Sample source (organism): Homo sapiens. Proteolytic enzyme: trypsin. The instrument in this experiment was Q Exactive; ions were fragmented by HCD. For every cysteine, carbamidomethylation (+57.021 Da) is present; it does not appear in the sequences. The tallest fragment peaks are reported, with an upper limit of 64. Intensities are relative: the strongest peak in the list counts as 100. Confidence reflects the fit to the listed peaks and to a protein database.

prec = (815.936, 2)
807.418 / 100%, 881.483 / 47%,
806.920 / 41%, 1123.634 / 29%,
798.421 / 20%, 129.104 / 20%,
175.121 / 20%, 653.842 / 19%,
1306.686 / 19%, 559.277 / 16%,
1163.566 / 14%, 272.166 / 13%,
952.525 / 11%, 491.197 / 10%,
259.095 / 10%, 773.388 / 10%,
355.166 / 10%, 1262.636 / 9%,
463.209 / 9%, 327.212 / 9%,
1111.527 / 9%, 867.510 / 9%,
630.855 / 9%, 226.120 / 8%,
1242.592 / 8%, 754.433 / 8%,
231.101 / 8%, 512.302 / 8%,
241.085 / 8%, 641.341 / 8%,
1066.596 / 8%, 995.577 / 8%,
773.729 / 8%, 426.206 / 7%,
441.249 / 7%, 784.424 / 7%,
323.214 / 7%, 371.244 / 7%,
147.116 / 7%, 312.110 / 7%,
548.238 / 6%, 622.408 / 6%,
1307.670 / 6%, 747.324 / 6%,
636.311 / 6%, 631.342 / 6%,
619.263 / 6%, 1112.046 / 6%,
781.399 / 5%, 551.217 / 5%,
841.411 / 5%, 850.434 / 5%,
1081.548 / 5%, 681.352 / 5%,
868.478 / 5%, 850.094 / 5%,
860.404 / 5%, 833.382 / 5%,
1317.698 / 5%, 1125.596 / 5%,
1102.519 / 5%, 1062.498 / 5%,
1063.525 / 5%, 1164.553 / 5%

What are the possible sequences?
QGQGHGAQLLETVHR - very high

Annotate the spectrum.
807.418 = p-NH3²⁺, 806.920 = p-H2O²⁺, 1123.634 = y10, 175.121 = y1, 491.197 = b5-NH3, 867.510 = y7, 630.855 = y11²⁺, 754.433 = y6, 512.302 = y4, 641.341 = y5, 1066.596 = y9, 995.577 = y8, 548.238 = b6-NH3, 747.324 = b8-NH3, 619.263 = b7-NH3, 860.404 = b9-NH3, 1317.698 = y12, 1102.519 = b11-NH3

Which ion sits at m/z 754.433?
The peak at m/z 754.433 is the ion y6, which here means the last 6 residues (LETVHR), charge 1+.

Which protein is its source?
Histone acetyltransferase type B catalytic subunit (HAT1, O14929), residues 248 to 262.

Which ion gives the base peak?
The peak at m/z 807.418 is the ion p-NH3²⁺, which here means the whole peptide after loss of ammonia.